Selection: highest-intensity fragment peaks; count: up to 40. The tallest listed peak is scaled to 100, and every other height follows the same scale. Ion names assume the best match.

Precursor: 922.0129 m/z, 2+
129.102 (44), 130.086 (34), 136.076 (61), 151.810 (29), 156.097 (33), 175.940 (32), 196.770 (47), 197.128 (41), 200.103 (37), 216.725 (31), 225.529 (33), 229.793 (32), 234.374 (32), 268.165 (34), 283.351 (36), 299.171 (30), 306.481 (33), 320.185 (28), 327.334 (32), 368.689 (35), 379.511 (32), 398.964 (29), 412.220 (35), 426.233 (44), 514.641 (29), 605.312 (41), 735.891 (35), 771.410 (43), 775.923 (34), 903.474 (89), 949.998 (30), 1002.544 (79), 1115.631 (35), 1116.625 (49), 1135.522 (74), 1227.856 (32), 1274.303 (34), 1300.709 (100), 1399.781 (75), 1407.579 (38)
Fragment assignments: [(605.312, "y5"), (903.474, "y8 +GLQ"), (1002.544, "y9 +V"), (1115.631, "y10 +I"), (1300.709, "y12 +GQ"), (1399.781, "y13 +V"), (129.102, "y1-18"), (130.086, "y1-17"), (197.128, "b2-18"), (268.165, "b3-18"), (426.233, "b5-18"), (299.171, "int(GQI)"), (1116.625, "y10 iso1")]
Sequences that fit:
* LTASAVGQIVGLQSEEIK - 0.90
Molecular formula: C80H139N21O28 | Calculated mass: 1842.0098 Da | Mass error: +0.8 ppm | Bond coverage: 6 of 17 | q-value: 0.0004 | Protein: Coiled-coil domain-containing protein 93 (ccdc93, A0A8C4IGA0) | Position in protein: 293-310 | Species: Dicentrarchus labrax | Neutral mass: 1842.011 Da

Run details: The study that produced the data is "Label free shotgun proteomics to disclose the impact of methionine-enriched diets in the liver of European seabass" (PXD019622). Sample species: Dicentrarchus labrax. Digestion enzyme: trypsin. MS/MS acquired on Q Exactive.